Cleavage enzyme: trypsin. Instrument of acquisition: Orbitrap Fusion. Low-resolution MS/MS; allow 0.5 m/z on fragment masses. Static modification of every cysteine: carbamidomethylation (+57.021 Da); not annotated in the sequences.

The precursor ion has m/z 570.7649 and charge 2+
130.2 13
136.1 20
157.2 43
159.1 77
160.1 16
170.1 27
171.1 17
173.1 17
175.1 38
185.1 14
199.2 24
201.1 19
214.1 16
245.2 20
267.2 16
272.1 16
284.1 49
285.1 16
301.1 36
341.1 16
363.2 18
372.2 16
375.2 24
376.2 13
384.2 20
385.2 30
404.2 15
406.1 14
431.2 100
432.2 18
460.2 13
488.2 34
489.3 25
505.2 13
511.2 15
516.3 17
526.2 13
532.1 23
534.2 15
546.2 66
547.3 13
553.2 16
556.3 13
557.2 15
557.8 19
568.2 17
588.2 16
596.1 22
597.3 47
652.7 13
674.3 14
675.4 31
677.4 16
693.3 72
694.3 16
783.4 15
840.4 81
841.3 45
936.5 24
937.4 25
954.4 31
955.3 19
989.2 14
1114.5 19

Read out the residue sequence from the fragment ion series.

The precursor's neutral mass is 1139.515 Da, given m/z 570.7649 and charge 2+.

y series, read from the C-terminus, starting from water plus a proton (19.018):
y1 175.1: +156.1 = R
y? 431.2: +256.1 = perhaps K/Q + K/Q
y? 546.2: +115.0 = D
y? 693.3: +147.1 = F
y? 840.4: +147.1 = F
y? 954.4: +114.0 = N
Difference between MH+ and the last y ion: 186.1 = W

The steps fix WNFFD<gap 256.1>R, where a mass stands for residues that they leave open.

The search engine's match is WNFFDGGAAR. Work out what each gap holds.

GGAA weighs 256.117, for the gap of 256.1.
Whole peptide: calculated 1139.515 Da, measured 1139.515.

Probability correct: 0.99
Labelled peaks:
- 431.2: y5+
- 840.4: y8+
- 693.3: y7+
- 546.2: y6+
- 284.1: b2-NH3+
- 841.3: y8+ M+1
- 157.2: y1-H2O+
- 175.1: y1+
- 301.1: b2+
- 954.4: y9+
- 937.4: y9-NH3+
- 955.3: y9+ M+1
- 432.2: y5+ M+1
- 694.3: y7+ M+1
- 547.3: y6+ M+1